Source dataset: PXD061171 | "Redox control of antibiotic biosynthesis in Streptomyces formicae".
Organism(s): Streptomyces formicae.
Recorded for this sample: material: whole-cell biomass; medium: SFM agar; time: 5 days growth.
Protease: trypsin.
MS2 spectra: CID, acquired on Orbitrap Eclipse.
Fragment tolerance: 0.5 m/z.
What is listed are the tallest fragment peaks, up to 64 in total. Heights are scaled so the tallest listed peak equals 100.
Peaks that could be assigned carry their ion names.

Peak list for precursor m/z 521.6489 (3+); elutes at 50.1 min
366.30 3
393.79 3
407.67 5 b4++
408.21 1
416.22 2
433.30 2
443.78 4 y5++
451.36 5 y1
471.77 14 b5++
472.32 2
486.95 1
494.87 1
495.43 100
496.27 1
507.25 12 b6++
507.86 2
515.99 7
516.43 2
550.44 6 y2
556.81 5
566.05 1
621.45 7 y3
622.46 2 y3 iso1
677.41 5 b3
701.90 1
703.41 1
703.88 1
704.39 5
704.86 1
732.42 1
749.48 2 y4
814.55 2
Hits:
- (tmtpro)-QPFHQAVK(tmtpro)	confident, 99%
Chemical formula: C60[13C]14H117N15[15N]4O17
Theoretical neutral mass: 1561.9226 Da
Error: +1.5 ppm
Intensity explained: 30%
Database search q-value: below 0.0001
Protein's organism: Streptomyces formicae
Measured neutral mass: 1561.925 Da